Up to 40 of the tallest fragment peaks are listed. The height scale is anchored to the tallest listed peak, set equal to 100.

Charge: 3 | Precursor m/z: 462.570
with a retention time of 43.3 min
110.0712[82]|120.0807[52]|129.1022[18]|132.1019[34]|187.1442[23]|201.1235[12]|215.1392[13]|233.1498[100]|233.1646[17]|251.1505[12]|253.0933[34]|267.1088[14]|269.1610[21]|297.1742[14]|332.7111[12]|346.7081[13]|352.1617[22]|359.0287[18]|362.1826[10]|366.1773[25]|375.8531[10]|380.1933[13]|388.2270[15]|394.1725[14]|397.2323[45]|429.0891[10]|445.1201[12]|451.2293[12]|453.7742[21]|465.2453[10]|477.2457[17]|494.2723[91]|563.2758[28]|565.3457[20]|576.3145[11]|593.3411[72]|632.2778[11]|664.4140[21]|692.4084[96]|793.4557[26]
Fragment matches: 494.27 [y4] | 110.07 [imm. H] | 120.08 [imm. F] | 132.10 [y1] | 563.28 [y9²⁺] | 366.18 [internal-IHD] | 269.16 [y2] | 233.16 [a2] | 477.25 [y4-NH3] | 380.19 [y3-NH3] | 251.15 [y2-H2O] | 375.85 [y9³⁺]
Sequences that fit:
  FLHEIHDPQHL: good, 90%
Formula: C64H92N18O17
Monoisotopic mass: 1384.6888 Da
Bond coverage: 4 of 10
Protein match: Zinc finger protein 644 (ZNF644, Q9H582)
Protein positions: 929-939
Organism: Homo sapiens
Observed mass: 1384.688 Da
Order not shown by the fragments: F1-L2, H3-D7, P8-Q9

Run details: Sample source (organism): Homo sapiens. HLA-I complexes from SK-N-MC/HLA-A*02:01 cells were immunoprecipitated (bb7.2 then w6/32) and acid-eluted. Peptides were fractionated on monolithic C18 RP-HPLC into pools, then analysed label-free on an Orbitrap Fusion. Enzyme: none (no digestion step). Measured on Orbitrap Fusion (HCD).